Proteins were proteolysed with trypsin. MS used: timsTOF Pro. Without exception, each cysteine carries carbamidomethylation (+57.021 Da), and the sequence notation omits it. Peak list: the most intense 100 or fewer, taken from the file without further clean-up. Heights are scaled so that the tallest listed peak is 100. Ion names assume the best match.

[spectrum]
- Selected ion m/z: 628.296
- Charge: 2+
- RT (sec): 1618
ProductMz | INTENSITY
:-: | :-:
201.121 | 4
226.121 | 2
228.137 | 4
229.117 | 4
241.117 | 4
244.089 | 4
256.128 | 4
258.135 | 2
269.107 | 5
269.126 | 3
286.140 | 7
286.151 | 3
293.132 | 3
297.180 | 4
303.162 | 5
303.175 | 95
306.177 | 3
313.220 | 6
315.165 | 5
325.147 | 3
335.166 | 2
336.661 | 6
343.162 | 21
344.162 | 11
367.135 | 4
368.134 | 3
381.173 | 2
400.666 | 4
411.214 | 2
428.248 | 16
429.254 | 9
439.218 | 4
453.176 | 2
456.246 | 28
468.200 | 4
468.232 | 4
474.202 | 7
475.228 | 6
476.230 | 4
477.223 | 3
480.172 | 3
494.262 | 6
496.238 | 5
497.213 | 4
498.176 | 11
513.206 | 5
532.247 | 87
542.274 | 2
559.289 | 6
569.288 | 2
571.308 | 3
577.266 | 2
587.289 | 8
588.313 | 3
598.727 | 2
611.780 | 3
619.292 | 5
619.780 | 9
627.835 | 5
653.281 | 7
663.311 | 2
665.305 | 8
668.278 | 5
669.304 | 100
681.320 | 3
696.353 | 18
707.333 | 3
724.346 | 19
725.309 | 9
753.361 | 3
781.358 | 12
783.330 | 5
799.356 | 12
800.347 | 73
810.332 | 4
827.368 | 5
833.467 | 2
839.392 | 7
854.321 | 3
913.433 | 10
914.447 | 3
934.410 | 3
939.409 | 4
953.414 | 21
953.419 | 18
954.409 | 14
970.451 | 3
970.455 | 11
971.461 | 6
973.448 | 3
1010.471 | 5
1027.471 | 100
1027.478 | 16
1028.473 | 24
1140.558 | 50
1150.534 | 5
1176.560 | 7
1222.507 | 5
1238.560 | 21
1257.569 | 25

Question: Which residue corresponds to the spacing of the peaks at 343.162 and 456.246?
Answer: The peaks are 113.084 apart, matching leucine or isoleucine (L/I) with residue mass 113.084.

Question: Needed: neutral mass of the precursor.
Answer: Take the m/z, subtract 1.00728, multiply what remains by 2, and you get 1254.577 Da.

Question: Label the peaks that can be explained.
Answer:
303.18 y2 +QR
475.23 y4 +GD
532.25 y5 +G
669.30 y6 +H
800.35 y7 +M
913.43 y8 +L
970.45 y9 +G
1027.47 y10 +G
1140.56 y11 +L
229.12 b2 +DL
286.14 b3 +G
343.16 b4 +G
456.25 b5 +L
587.29 b6 +M
724.35 b7 +H
781.36 b8 +G
953.41 b10 +GD
286.15 y2-NH3
783.33 y7-NH3
953.42 y9-NH3
477.22 y9-NH3²⁺
325.15 b4-H2O
468.20 b10-H2O²⁺
201.12 a2
315.17 a4
428.25 a5
559.29 a6
696.35 a7
619.29 precursor-H2O²⁺
619.78 precursor-NH3²⁺
228.14 LGG internal
269.11 MH internal
367.14 HGGD internal
429.25 a5 isotope
476.23 y4 isotope
1028.47 y10 isotope

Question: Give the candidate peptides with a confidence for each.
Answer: DLGGLMHGGDQR, 0.99

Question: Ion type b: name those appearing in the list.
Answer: b2, b3, b4, b5, b6, b7, b8 and b10.

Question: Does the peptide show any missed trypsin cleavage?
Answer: None present.

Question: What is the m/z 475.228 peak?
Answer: For m/z 475.228, the assignment is y4: the last 4 residues (GDQR), charge 1+.

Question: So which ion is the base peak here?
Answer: Ion y6 is the peak at m/z 669.304: the last 6 residues (HGGDQR), charge 1+.